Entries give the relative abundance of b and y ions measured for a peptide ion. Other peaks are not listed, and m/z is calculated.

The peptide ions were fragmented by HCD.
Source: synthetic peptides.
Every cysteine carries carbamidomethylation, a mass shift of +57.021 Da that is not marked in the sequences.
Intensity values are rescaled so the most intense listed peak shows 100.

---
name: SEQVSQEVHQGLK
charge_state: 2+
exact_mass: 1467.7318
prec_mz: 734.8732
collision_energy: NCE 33
peaks:
  - [147.113, 18, "y1"]
  - [217.082, 39, "b2"]
  - [317.218, 18, "y3"]
  - [345.140, 77, "b3"]
  - [444.209, 17, "b4"]
  - [445.277, 16, "y4"]
  - [513.272, 9, "y9++"]
  - [562.807, 8, "y10++"]
  - [582.336, 32, "y5"]
  - [626.836, 10, "y11++"]
  - [681.404, 14, "y6"]
  - [788.342, 6, "b7"]
  - [810.447, 18, "y7"]
  - [938.505, 21, "y8"]
  - [1024.469, 9, "b9"]
  - [1025.537, 100, "y9"]
  - [1124.606, 39, "y10"]

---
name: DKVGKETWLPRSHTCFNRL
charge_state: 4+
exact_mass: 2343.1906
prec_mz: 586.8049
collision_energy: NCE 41
peaks:
  - [132.102, 43, "y1"]
  - [244.129, 39, "b2"]
  - [343.198, 20, "b3"]
  - [402.246, 14, "y3"]
  - [549.314, 31, "y4"]
  - [644.322, 100, "y10++"]
  - [700.864, 44, "y11++"]
  - [709.345, 28, "y5"]
  - [793.904, 45, "y12++"]
  - [810.393, 21, "y6"]
  - [844.428, 53, "y13++"]
  - [908.949, 50, "y14++"]

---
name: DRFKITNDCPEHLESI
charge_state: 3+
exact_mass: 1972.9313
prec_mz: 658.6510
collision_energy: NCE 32
peaks:
  - [110.071, 61, "Imm-H"]
  - [132.102, 38, "y1"]
  - [219.134, 53, "y2"]
  - [330.695, 7, "b5++"]
  - [381.219, 11, "b6++"]
  - [419.204, 6, "b3"]
  - [438.240, 12, "b7++"]
  - [495.754, 32, "b8++"]
  - [547.299, 17, "b4"]
  - [575.769, 17, "b9++"]
  - [598.320, 10, "y5"]
  - [660.383, 9, "b5"]
  - [688.817, 60, "b11++"]
  - [727.362, 7, "y6"]
  - [757.346, 100, "b12++"]
  - [813.888, 24, "b13++"]
  - [824.415, 26, "y7"]
  - [878.410, 30, "b14++"]
  - [921.926, 10, "b15++"]
  - [990.500, 12, "b8"]

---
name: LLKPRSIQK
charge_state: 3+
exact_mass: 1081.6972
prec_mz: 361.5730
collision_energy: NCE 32
peaks:
  - [147.113, 27, "y1"]
  - [227.175, 4, "b2"]
  - [275.171, 3, "y2"]
  - [348.232, 1, "b6++"]
  - [364.724, 28, "y6++"]
  - [428.772, 34, "y7++"]
  - [475.287, 2, "y4"]
  - [485.314, 15, "y8++"]
  - [631.389, 3, "y5"]
  - [695.456, 5, "b6"]
  - [728.441, 100, "y6"]
  - [808.540, 1, "b7"]
  - [856.536, 2, "y7"]

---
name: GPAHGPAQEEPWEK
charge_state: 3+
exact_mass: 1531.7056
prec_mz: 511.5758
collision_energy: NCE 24
peaks:
  - [147.113, 25, "y1"]
  - [155.081, 13, "b2"]
  - [226.119, 9, "b3"]
  - [276.155, 8, "y2"]
  - [280.147, 13, "y4++"]
  - [294.648, 26, "b7++"]
  - [358.677, 40, "b8++"]
  - [363.178, 8, "b4"]
  - [420.199, 7, "b5"]
  - [423.199, 35, "b9++"]
  - [473.219, 8, "y7++"]
  - [487.720, 37, "b10++"]
  - [559.287, 100, "y4"]
  - [588.289, 28, "b7"]
  - [688.330, 40, "y5"]
  - [689.823, 10, "y12++"]
  - [716.347, 22, "b8"]
  - [817.373, 77, "y6"]
  - [845.390, 15, "b9"]

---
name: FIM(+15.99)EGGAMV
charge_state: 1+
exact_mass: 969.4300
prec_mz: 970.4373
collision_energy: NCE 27
peaks:
  - [249.127, 4, "y2"]
  - [261.160, 6, "b2"]
  - [408.195, 33, "b3"]
  - [537.238, 21, "b4"]
  - [563.249, 18, "y6"]
  - [594.259, 15, "b5"]
  - [651.281, 29, "b6"]
  - [710.285, 35, "y7"]
  - [722.318, 100, "b7"]
  - [853.358, 56, "b8"]

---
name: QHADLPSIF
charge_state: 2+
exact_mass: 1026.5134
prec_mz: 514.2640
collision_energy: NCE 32
peaks:
  - [166.086, 100, "y1"]
  - [266.125, 7, "b2"]
  - [279.170, 9, "y2"]
  - [283.140, 2, "b5++"]
  - [331.666, 5, "b6++"]
  - [337.162, 4, "b3"]
  - [375.182, 4, "b7++"]
  - [452.189, 8, "b4"]
  - [463.255, 3, "y4"]
  - [565.273, 49, "b5"]
  - [662.326, 3, "b6"]
  - [749.358, 29, "b7"]
  - [862.442, 26, "b8"]

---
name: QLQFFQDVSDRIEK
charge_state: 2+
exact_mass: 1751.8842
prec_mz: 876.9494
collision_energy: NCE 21
peaks:
  - [147.113, 22, "y1"]
  - [370.208, 26, "b3"]
  - [545.341, 100, "y4"]
  - [747.400, 31, "y6"]
  - [756.378, 88, "y12++"]
  - [803.897, 62, "b13++"]
  - [846.468, 97, "y7"]
  - [907.431, 30, "b7"]
  - [961.495, 35, "y8"]
  - [1208.558, 31, "b10"]
  - [1236.622, 26, "y10"]
  - [1383.690, 36, "y11"]

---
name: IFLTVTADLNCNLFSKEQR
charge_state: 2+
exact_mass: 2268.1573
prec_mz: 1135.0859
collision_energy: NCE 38
peaks:
  - [175.119, 17, "y1"]
  - [261.160, 100, "b2"]
  - [303.178, 28, "y2"]
  - [374.244, 17, "b3"]
  - [432.220, 14, "y3"]
  - [475.292, 10, "b4"]
  - [560.315, 10, "y4"]
  - [647.347, 24, "y5"]
  - [794.416, 19, "y6"]
  - [848.410, 4, "y14++"]
  - [907.500, 11, "y7"]
  - [1021.543, 17, "y8"]
  - [1181.573, 18, "y9"]
  - [1295.616, 33, "y10"]
  - [1408.700, 33, "y11"]
  - [1523.727, 18, "y12"]
  - [1594.764, 16, "y13"]
  - [1695.812, 23, "y14"]

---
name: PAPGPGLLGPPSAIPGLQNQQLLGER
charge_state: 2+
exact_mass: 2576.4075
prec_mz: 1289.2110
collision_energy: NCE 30
peaks:
  - [169.097, 8, "b2"]
  - [175.119, 14, "y1"]
  - [266.150, 2, "b3"]
  - [304.162, 2, "y2"]
  - [323.171, 6, "b4"]
  - [361.183, 13, "y3"]
  - [420.224, 1, "b5"]
  - [474.267, 9, "y4"]
  - [477.246, 3, "b6"]
  - [587.351, 4, "y5"]
  - [590.330, 18, "b7"]
  - [703.414, 29, "b8"]
  - [715.410, 4, "y6"]
  - [760.435, 24, "b9"]
  - [843.468, 4, "y7"]
  - [857.488, 3, "b10"]
  - [909.497, 17, "y17++"]
  - [938.008, 3, "y18++"]
  - [957.511, 5, "y8"]
  - [1041.573, 2, "b12"]
  - [1085.570, 6, "y9"]
  - [1112.610, 5, "b13"]
  - [1128.129, 12, "y22++"]
  - [1156.640, 3, "y23++"]
  - [1198.654, 2, "y10"]
  - [1205.166, 100, "y24++"]
  - [1225.694, 19, "b14"]
  - [1240.685, 5, "y25++"]
  - [1255.675, 4, "y11"]
  - [1352.728, 77, "y12"]
  - [1465.812, 7, "y13"]
  - [1492.852, 1, "b17"]
  - [1536.849, 3, "y14"]
  - [1623.881, 2, "y15"]
  - [1720.934, 6, "y16"]
  - [1817.987, 21, "y17"]
  - [1875.008, 20, "y18"]
  - [1988.092, 5, "y19"]

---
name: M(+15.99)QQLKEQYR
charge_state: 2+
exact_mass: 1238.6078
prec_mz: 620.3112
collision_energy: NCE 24
peaks:
  - [175.119, 32, "y1"]
  - [276.101, 62, "b2"]
  - [338.182, 20, "y2"]
  - [404.160, 64, "b3"]
  - [466.241, 44, "y3"]
  - [482.764, 22, "y7++"]
  - [517.244, 45, "b4"]
  - [533.255, 2, "b8++"]
  - [546.793, 10, "y8++"]
  - [595.283, 100, "y4"]
  - [645.339, 11, "b5"]
  - [723.378, 84, "y5"]
  - [774.381, 26, "b6"]
  - [836.462, 62, "y6"]
  - [902.440, 9, "b7"]
  - [964.521, 80, "y7"]
  - [1065.503, 15, "b8"]
  - [1092.580, 4, "y8"]

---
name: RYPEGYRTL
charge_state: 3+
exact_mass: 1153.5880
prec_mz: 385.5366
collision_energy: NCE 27
peaks:
  - [132.102, 6, "y1"]
  - [209.116, 3, "b3++"]
  - [320.172, 100, "b2"]
  - [389.251, 15, "y3"]
  - [461.730, 2, "b7++"]
  - [546.267, 7, "b4"]
  - [552.314, 16, "y4"]
  - [603.289, 3, "b5"]
  - [609.336, 52, "y5"]
  - [738.378, 7, "y6"]